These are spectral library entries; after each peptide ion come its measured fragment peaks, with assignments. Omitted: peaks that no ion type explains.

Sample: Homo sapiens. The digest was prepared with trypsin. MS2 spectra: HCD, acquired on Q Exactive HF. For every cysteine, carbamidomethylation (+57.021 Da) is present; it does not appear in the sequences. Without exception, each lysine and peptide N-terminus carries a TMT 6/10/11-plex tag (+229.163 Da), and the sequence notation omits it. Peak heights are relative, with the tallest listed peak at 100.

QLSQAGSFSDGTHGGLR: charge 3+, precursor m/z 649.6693
1. x=110.072 y=52 [Imm-H]
2. x=120.081 y=100 [Imm-F]
3. x=145.061 y=5 [internal GS]
4. x=175.119 y=24 [y1]
5. x=195.088 y=8 [internal HG]
6. x=198.087 y=11 [internal SQ-H2O]
7. x=207.113 y=17 [internal SF-CO]
8. x=216.098 y=6 [internal SQ]
9. x=230.170 y=18 [cleaved tag]
10. x=235.108 y=6 [internal SF]
11. x=239.114 y=4 [internal TH]
12. x=252.109 y=6 [internal HGG]
13. x=270.156 y=20 [y5++]
14. x=296.135 y=4 [internal GTH]
15. x=330.233 y=10 [a1]
16. x=345.224 y=7 [y3]
17. x=349.190 y=6 [y7++]
18. x=358.228 y=52 [b1]
19. x=365.194 y=4 [internal HGGL]
20. x=385.219 y=6 [y4-NH3]
21. x=402.246 y=41 [y4]
22. x=443.317 y=10 [a2]
23. x=450.220 y=6 [y9++]
24. x=471.313 y=51 [b2]
25. x=522.279 y=6 [y5-NH3]
26. x=530.351 y=6 [a3]
27. x=539.305 y=27 [y5]
28. x=540.335 y=34 [b3-H2O]
29. x=558.345 y=38 [b3]
30. x=640.353 y=9 [y6]
31. x=658.409 y=13 [a4]
32. x=668.394 y=15 [b4-H2O]
33. x=679.362 y=5 [y7-H2O]
34. x=686.404 y=55 [b4]
35. x=697.374 y=75 [y7]
36. x=729.446 y=5 [a5]
37. x=757.441 y=21 [b5]
38. x=797.436 y=6 [b6-NH3]
39. x=812.401 y=24 [y8]
40. x=814.463 y=26 [b6]
41. x=873.500 y=11 [a7]
42. x=881.422 y=7 [y9-H2O]
43. x=883.484 y=17 [b7-H2O]
44. x=899.433 y=37 [y9]
45. x=901.495 y=14 [b7]
46. x=1046.502 y=13 [y10]
47. x=1133.534 y=7 [y11]
48. x=1190.555 y=11 [y12]
Confidence: 99%